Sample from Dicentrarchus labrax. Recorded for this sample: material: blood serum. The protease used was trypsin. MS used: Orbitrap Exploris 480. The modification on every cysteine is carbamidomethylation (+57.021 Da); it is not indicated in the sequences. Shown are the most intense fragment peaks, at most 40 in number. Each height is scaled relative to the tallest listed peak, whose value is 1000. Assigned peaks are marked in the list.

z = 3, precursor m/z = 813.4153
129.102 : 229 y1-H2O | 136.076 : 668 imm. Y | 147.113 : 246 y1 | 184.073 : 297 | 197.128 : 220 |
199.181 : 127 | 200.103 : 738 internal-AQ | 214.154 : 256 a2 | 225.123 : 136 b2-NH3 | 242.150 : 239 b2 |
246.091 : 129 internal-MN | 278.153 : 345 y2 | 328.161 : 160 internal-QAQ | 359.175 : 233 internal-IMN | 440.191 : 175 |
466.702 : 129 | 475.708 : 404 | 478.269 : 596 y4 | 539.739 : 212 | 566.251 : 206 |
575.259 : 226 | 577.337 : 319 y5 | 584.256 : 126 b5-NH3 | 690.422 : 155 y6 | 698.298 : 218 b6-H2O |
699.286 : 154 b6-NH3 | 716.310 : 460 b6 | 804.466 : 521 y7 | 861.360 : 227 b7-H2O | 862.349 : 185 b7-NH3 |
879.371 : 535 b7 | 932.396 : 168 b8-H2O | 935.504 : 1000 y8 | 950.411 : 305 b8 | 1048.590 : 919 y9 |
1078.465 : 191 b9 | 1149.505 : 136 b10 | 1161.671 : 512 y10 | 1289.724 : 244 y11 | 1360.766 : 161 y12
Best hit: QLEETDYAQAQLIMNIVSIMK
Chance of being right: 99%
Mass error: +0.3 ppm; Bond coverage: 15 of 20; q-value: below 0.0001; Taxon: Dicentrarchus labrax; Observed mass: 2437.224 Da